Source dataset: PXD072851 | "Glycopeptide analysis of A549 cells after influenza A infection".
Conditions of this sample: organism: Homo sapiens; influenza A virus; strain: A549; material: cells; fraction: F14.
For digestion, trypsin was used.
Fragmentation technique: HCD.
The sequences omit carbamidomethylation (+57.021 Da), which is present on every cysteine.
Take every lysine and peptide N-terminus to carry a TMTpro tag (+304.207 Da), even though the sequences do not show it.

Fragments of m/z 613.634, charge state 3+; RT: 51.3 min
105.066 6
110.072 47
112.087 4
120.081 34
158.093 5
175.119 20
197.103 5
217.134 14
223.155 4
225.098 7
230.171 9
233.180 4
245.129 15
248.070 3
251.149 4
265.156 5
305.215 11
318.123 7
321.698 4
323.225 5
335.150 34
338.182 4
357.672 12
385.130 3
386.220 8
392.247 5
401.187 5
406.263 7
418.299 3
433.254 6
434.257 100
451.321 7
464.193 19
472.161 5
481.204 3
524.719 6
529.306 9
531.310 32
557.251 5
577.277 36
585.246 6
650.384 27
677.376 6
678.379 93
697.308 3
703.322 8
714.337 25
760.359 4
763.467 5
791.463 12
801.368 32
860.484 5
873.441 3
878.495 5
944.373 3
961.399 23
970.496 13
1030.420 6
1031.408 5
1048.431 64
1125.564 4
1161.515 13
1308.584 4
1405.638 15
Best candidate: EPFISCSHLECR 99%
Modifications: only the fixed ones
Elemental formula: C72[13C]7H124N20[15N]2O24S2
Intensity explained: 88%
Backbone bonds with an ion: 11 of 11
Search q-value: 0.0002
Protein: Neuraminidase (NA, A0A345Z6B6)
Residues: 119-130
Residues whose order the peaks leave open: none
Fragment assignments:
immonium H 110.07
immonium R-NH3 112.09
immonium F 120.08
y_1-NH3 158.09
y_1 175.12
int. SH-CO 197.10
int. PF-CO 217.13
int. HL-CO 223.16
int. SH 225.10
int. PF 245.13
int. SC 248.07
int. HL 251.15
intact tag 305.22
y_2-NH3 318.12
y_2 335.15
int. SHL 338.18
y_5++ 357.67
int. CSH 385.13
y_6++ 401.19
a_1 406.26
b_1 434.26
y_3 464.19
int. SCSH 472.16
y_7++ 481.20
y_8++ 524.72
b_2 531.31
y_4 577.28
a_3 650.38
b_3 678.38
y_5-NH3 697.31
y_11++ 703.32
y_5 714.34
a_4 763.47
b_4 791.46
y_6 801.37
b_5-H2O 860.48
b_5 878.50
y_7-NH3 944.37
y_7 961.40
y_8-H2O 1030.42
y_8-NH3 1031.41
y_8 1048.43
b_7 1125.56
y_9 1161.52
y_10 1308.58
y_11 1405.64